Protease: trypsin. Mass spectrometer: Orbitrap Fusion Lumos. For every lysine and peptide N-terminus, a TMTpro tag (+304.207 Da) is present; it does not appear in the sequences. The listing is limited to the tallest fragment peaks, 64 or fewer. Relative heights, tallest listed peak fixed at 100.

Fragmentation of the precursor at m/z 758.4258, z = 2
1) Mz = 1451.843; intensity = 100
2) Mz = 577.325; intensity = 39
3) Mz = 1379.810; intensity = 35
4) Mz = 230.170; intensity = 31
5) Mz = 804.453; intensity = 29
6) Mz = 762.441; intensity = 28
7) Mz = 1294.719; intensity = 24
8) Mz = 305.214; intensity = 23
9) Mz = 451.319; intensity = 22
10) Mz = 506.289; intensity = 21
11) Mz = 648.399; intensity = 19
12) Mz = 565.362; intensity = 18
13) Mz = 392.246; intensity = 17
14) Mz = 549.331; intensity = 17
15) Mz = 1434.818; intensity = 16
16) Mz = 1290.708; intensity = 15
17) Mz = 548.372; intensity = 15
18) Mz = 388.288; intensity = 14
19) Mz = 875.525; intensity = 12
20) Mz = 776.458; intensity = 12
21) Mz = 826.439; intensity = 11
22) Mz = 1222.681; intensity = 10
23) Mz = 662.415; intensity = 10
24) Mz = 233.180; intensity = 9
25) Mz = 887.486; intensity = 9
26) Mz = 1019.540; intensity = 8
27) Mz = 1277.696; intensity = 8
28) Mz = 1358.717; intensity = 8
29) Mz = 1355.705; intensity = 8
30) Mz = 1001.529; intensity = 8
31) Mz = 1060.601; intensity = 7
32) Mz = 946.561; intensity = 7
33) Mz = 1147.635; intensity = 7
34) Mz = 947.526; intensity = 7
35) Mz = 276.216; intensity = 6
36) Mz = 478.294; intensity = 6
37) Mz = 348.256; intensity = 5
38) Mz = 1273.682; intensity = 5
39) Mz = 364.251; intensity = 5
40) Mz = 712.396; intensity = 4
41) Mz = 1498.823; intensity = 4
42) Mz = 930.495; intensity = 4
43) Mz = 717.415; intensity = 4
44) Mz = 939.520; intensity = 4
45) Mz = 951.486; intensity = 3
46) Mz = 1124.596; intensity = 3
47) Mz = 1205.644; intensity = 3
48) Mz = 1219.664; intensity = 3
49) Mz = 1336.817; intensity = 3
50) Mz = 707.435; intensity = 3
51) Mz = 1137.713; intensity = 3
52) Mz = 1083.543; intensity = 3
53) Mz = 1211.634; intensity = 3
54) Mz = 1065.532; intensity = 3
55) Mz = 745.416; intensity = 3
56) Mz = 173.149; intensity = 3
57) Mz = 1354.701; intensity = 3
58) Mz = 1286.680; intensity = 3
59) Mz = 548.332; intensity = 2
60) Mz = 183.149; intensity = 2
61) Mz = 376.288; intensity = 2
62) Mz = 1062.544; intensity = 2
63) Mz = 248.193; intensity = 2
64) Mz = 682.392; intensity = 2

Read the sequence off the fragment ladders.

The 2+ precursor at m/z 758.4258 corresponds to a neutral mass of 1514.837 Da.

y-ion series, C-terminus onward, starting at 19.018 (water plus a proton):
y1 451.319: +432.301 = K(+304.21)
y2 565.362: +114.043 = N
y3 712.396: +147.034 = M(+15.99)
y4 826.439: +114.043 = N
y5 939.520: +113.081 = L/I
y7 1124.596: +185.076 = a gap that could be A + N, or G + Q
Mass difference, last y ion to MH+: 391.25 = S with the terminal +304.21

b-ion series, N-terminus onward, starting at 1.007 (a proton):
b1 392.246: +391.239 = S with the terminal +304.21
b2 506.289: +114.043 = N
b3 577.325: +71.036 = A
b5 804.453: +227.128 = a gap that could be A + R, or L/I + N, or Q + V
b6 951.486: +147.033 = M(+15.99)
b7 1065.532: +114.046 = N
Subtract the last b ion from the whole peptide (MH+, less water): 432.30 = K(+304.21)

So the match is SNALNM[Oxidation]NK, and its mass works out to 1514.837 Da. Telling L from I takes more than these masses.

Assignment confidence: firm, 99%
Annotated peaks:
305.214 → tag ion
364.251 → a1
392.246 → b1
451.319 → y1
478.294 → a2
506.289 → b2
548.332 → y2-NH3
549.331 → a3
565.362 → y2
577.325 → b3
648.399 → y3-CH4SO
712.396 → y3
762.441 → y4-CH4SO
776.458 → a5
804.453 → b5
826.439 → y4
875.525 → y5-CH4SO
887.486 → b6-CH4SO
939.520 → y5
946.561 → y6-CH4SO
951.486 → b6
1001.529 → b7-CH4SO
1060.601 → y7-CH4SO
1065.532 → b7
1124.596 → y7